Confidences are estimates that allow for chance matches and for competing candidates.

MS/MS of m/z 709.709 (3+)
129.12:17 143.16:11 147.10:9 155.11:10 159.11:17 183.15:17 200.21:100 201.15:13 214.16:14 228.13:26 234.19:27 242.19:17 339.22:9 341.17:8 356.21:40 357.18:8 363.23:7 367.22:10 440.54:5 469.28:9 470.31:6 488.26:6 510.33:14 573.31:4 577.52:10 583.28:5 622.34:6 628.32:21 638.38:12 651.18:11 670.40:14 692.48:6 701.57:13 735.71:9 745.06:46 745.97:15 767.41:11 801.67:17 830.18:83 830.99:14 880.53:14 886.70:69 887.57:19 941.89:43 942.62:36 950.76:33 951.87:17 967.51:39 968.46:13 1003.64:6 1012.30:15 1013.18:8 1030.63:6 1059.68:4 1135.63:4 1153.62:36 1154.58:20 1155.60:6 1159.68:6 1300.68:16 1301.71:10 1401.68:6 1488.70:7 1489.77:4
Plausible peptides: {"NLQLGISTFWSLEKFESK": 0.99}
Formula: C99H151N23O29 | Calculated mass: 2126.1048 Da | Matched intensity: 68% | Cleavages seen: 16 of 17 | Organism: Mus musculus | Observed mass: 2126.105 Da | Order not fixed by the main ion series: N1-L2
Annotation: 129.12 -> y1-H2O, 147.10 -> y1, 159.11 -> imm(W), 200.21 -> a2, 228.13 -> b2, 234.19 -> y2, 339.22 -> b3-NH3, 356.21 -> b3, 357.18 -> b3 M+1, 363.23 -> y3, 469.28 -> b4, 488.26 -> b9 2+, 510.33 -> y4, 577.52 -> y9 2+, 622.34 -> b6-NH3, 638.38 -> y5, 651.18 -> y10 2+, 692.48 -> y11-H2O 2+, 701.57 -> y11 2+, 745.06 -> y12 2+, 767.41 -> y6, 801.67 -> y13 2+, 830.18 -> y14 2+, 880.53 -> y7, 886.70 -> y15 2+, 950.76 -> y16 2+, 967.51 -> y8, 968.46 -> y8 M+1, 1135.63 -> y9-H2O, 1153.62 -> y9, 1154.58 -> y9 M+1, 1300.68 -> y10, 1301.71 -> y10 M+1, 1401.68 -> y11, 1488.70 -> y12

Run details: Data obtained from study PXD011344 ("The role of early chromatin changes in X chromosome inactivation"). The sample originates from Mus musculus. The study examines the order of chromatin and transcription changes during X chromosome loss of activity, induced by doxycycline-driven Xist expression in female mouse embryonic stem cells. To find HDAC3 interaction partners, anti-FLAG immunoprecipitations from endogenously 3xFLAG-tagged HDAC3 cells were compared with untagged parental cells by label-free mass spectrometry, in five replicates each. Recorded for this sample: strain: TX1072 female embryonic stem cell line or derived clone; material: embryonic stem cell nuclear extract; extract: anti-FLAG immunoprecipitation, on-bead digest. The peptides result from digestion with trypsin. Setup: Orbitrap Fusion, HCD. Fragments were measured at unit resolution, so match them within 0.5 m/z.